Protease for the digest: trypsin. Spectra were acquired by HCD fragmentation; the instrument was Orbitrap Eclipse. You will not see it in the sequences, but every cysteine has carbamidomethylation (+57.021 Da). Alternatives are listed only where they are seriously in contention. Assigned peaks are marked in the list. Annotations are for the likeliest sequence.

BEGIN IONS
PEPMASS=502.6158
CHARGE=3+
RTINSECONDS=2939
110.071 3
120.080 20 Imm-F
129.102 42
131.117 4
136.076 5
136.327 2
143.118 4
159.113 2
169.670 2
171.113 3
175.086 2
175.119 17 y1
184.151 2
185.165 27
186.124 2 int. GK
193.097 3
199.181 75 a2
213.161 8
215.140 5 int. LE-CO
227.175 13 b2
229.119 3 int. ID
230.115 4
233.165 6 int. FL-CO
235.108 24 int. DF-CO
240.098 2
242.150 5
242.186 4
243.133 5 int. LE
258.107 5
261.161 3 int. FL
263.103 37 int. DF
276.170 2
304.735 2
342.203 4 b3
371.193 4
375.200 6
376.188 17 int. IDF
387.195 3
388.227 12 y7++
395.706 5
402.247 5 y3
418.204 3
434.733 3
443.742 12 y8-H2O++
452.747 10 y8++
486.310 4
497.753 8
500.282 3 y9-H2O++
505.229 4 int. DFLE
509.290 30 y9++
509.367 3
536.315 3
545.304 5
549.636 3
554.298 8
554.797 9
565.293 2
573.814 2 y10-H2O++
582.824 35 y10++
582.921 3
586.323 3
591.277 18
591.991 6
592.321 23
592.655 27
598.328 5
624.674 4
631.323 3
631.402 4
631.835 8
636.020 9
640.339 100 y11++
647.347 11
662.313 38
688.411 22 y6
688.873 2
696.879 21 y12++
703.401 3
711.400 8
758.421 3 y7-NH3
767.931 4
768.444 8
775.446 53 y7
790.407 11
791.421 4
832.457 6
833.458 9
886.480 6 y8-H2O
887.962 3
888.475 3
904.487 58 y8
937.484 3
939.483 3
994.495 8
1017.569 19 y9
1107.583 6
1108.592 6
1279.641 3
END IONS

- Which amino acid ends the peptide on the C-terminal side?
  That is arginine (R).

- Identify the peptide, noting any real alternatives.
  LIDFLESGKTNLR [0.99]
Another precursor seems to contribute: VLQELKSVLGFKASEAER, 4+, precursor 501.78. Ions: b2 213.161, y3 375.200, y5 591.277, y6 662.313, y7 790.407, y9 994.495, y10 1107.583